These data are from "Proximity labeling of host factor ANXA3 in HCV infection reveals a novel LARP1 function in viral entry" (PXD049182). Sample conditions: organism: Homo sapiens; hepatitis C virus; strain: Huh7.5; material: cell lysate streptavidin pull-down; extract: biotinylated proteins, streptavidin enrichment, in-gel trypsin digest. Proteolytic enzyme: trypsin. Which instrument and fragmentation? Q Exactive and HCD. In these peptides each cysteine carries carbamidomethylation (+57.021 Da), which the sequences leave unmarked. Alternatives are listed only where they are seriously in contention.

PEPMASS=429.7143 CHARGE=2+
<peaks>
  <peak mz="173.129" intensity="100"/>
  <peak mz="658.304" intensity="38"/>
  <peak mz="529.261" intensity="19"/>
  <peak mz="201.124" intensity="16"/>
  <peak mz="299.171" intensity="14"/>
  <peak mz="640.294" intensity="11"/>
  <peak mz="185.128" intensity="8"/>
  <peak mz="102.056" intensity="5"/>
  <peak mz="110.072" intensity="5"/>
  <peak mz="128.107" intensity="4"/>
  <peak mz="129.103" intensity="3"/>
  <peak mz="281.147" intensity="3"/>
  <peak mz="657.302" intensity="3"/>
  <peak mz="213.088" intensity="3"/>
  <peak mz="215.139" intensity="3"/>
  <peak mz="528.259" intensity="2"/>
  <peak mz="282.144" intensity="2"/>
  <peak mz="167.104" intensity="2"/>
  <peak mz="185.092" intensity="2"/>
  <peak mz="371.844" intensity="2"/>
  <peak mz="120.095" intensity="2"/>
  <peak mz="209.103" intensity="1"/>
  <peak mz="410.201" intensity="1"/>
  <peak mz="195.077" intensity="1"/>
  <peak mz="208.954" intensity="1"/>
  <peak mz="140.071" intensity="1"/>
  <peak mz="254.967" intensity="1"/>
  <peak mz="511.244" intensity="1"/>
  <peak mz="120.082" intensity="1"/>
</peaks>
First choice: SLETENR[Label:13C(6)15N(4)]
ID confidence: secure, 98%
Mods: a heavy SILAC label on R7 | Molecular formula: C27[13C]6H57N7[15N]4O15 | Calculated mass: 857.4118 Da
Annotation:
m/z 173.129: a2
m/z 658.304: y5
m/z 529.261: y4
m/z 201.124: b2
m/z 299.171: y2
m/z 640.294: y5-H2O
m/z 185.128: y1
m/z 102.056: imm. E
m/z 282.144: y2-NH3
m/z 410.201: y3-H2O